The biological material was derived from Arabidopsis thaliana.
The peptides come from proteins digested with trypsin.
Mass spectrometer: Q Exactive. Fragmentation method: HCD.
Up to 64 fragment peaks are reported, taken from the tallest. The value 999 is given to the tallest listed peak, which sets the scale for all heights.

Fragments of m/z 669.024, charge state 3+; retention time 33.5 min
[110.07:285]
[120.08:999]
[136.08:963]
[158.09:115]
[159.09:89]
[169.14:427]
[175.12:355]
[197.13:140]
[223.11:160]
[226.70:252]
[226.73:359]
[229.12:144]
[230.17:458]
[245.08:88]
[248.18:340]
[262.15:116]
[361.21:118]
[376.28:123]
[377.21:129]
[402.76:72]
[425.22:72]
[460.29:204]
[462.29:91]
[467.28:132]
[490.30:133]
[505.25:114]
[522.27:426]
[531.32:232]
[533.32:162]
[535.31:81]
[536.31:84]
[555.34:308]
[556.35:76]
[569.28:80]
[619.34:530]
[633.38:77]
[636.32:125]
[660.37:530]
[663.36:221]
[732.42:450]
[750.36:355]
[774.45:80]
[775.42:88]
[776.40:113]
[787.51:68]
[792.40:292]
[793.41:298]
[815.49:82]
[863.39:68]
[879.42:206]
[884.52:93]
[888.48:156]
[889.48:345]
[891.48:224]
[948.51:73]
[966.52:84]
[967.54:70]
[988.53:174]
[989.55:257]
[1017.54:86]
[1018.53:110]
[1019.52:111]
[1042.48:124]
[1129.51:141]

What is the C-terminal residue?
It is arginine (R).

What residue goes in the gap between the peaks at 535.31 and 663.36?
The gap equals 128.05 and corresponds to glutamine (Q), which has a residue mass of 128.06.

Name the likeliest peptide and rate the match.
[+229.1629]-MVAELDEPVEQNFVR 99%

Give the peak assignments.
120.08 Imm-F; 158.09 y1-NH3; 175.12 y1; 230.17 whole tag; 361.21 b1; 460.29 b2; 531.32 b3; 535.31 y4; 660.37 b4; 663.36 y5; 792.40 y6; 793.41 y6 13C; 888.48 b6; 891.48 y7; 988.53 y8; 1017.54 b7; 1018.53 b7 13C; 1019.52 b7 13C2

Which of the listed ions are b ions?
b1, b2, b3, b4, b6 and b7.

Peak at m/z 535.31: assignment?
The peak at m/z 535.31 is assigned to y4, which represents the last 4 residues (NFVR), charge 1+.

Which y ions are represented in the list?
y1, y4, y5, y6, y7 and y8.

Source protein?
Magnesium-chelatase subunit ChlH, chloroplastic (CHLH, Q9FNB0), residues 1107 to 1121; it is shared, with other genes numbering 1.